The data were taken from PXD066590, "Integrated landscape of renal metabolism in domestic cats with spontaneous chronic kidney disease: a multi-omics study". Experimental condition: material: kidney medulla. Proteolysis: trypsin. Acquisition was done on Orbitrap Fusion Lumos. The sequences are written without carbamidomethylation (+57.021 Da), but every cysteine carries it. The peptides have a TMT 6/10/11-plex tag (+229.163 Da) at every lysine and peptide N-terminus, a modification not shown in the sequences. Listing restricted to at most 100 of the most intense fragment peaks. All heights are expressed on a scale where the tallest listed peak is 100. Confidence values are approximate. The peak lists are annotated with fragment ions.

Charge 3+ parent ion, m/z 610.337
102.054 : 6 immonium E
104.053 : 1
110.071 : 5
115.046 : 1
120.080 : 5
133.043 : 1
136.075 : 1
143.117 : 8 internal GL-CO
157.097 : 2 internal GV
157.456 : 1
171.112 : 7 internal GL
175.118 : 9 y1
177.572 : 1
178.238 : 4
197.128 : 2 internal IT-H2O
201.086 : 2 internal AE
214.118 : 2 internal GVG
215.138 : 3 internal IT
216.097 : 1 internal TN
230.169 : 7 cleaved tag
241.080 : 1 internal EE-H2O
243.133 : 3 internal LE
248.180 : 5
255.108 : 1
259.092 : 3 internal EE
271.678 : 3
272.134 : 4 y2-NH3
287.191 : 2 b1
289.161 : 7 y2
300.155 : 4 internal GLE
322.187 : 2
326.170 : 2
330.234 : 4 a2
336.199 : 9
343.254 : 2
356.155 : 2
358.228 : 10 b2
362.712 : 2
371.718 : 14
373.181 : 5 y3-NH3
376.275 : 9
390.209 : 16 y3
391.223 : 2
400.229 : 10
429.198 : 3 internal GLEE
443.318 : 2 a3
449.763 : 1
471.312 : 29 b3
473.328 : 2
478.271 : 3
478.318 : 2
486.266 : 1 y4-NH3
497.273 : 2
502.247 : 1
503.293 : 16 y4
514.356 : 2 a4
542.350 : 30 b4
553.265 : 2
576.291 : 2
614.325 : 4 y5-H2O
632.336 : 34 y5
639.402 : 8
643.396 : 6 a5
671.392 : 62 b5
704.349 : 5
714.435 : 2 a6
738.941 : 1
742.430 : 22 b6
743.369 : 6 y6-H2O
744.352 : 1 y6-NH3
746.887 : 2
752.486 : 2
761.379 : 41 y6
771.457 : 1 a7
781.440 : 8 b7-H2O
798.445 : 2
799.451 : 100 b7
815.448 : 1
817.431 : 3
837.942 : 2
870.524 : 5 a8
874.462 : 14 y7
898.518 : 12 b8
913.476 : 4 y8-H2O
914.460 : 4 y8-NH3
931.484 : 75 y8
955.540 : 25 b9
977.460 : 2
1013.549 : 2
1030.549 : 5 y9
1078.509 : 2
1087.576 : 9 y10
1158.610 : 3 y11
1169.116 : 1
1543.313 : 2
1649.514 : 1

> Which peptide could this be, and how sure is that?
1. GALAEAGVGLEEITNR (very high, 99%)

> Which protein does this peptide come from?
Triokinase/FMN cyclase (TKFC, A0ABI8AB51), residues 165 to 180.

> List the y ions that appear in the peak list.
y1, y2, y3, y4, y5, y6, y7, y8, y9, y10 and y11.